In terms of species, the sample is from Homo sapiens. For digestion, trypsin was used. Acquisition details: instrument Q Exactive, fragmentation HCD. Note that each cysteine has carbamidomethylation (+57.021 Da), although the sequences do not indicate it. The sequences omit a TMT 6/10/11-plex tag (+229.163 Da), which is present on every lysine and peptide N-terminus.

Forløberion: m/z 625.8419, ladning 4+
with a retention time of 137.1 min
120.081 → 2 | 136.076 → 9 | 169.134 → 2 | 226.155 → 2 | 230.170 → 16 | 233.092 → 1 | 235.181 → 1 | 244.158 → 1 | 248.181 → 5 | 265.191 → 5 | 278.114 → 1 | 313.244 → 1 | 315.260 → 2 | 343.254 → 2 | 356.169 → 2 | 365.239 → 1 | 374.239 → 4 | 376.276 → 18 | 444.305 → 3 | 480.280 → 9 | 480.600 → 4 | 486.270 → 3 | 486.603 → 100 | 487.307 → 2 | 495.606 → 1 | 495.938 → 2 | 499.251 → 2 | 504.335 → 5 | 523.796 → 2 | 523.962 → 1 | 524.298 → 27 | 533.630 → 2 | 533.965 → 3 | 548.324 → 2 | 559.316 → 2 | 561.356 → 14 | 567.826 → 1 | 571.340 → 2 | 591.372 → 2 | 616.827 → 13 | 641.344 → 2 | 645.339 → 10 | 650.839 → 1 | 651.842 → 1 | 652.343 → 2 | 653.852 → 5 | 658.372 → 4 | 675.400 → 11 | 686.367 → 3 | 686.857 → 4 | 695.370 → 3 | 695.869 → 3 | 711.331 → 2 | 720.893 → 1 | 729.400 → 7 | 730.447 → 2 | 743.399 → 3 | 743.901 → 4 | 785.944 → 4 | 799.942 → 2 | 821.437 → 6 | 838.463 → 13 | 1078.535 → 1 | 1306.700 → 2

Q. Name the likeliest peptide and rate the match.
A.
* ITFRPDSADGM[Oxidation]LLYNGQK - 90%

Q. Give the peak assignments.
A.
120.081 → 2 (F immonium) | 136.076 → 9 (Y immonium) | 169.134 → 2 (?) | 226.155 → 2 (?) | 230.170 → 16 (cleaved tag) | 233.092 → 1 (?) | 235.181 → 1 (?) | 244.158 → 1 (y2-NH3^2) | 248.181 → 5 (?) | 265.191 → 5 (?) | 278.114 → 1 (internal YN) | 313.244 → 1 (?) | 315.260 → 2 (a1) | 343.254 → 2 (b1) | 356.169 → 2 (?) | 365.239 → 1 (?) | 374.239 → 4 (b4^2) | 376.276 → 18 (y1) | 444.305 → 3 (b2) | 480.280 → 9 (b6^2) | 480.600 → 4 (?) | 486.270 → 3 (?) | 486.603 → 100 (?) | 487.307 → 2 (y2-NH3) | 495.606 → 1 (?) | 495.938 → 2 (?) | 499.251 → 2 (?) | 504.335 → 5 (y2) | 523.796 → 2 (b7^2) | 523.962 → 1 (?) | 524.298 → 27 (?) | 533.630 → 2 (?) | 533.965 → 3 (?) | 548.324 → 2 (?) | 559.316 → 2 (b8^2) | 561.356 → 14 (y3) | 567.826 → 1 (?) | 571.340 → 2 (?) | 591.372 → 2 (b3) | 616.827 → 13 (b9^2) | 641.344 → 2 (?) | 645.339 → 10 (b10^2) | 650.839 → 1 (?) | 651.842 → 1 (?) | 652.343 → 2 (?) | 653.852 → 5 (?) | 658.372 → 4 (y4-NH3) | 675.400 → 11 (y4) | 686.367 → 3 (?) | 686.857 → 4 (?) | 695.370 → 3 (?) | 695.869 → 3 (?) | 711.331 → 2 (?) | 720.893 → 1 (?) | 729.400 → 7 (?) | 730.447 → 2 (b4-NH3) | 743.399 → 3 (?) | 743.901 → 4 (?) | 785.944 → 4 (?) | 799.942 → 2 (?) | 821.437 → 6 (y5-NH3) | 838.463 → 13 (y5) | 1078.535 → 1 (?) | 1306.700 → 2 (?)